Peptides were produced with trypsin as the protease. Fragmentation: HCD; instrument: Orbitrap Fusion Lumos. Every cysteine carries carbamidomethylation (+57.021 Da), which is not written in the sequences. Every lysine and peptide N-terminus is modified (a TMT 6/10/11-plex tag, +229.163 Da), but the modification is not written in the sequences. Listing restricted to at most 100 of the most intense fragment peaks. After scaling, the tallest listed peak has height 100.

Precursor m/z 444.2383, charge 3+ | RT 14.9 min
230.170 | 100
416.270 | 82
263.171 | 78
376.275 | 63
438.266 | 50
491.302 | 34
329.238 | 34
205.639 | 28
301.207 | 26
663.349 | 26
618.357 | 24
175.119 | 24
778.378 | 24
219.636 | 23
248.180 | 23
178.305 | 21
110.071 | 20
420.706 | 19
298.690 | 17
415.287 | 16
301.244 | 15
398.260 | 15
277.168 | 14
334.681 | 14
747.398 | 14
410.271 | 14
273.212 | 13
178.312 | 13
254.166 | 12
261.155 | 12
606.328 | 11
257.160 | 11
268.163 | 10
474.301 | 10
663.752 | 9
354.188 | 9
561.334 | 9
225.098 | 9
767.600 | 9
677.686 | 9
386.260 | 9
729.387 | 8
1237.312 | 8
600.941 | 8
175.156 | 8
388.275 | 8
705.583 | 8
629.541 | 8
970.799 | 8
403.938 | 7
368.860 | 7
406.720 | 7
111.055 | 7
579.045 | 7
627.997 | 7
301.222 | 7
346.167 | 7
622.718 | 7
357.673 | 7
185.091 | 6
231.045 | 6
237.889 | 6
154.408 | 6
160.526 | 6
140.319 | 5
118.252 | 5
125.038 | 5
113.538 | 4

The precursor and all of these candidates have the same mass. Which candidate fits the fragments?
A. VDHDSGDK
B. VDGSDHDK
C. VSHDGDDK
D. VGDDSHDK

C

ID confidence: 0.99
Peak annotations: 376.275 is y1, 491.302 is y2, 606.328 is y3, 663.349 is y4, 778.378 is y5, 329.238 is b1, 416.270 is b2, 277.168 is b3²⁺, 334.681 is b4²⁺, 420.706 is b6²⁺, 398.260 is b2-H2O, 268.163 is b3-H2O²⁺, 354.188 is b5-H2O²⁺, 301.244 is a1, 388.275 is a2, 110.071 is imm H, 230.170 is tag ion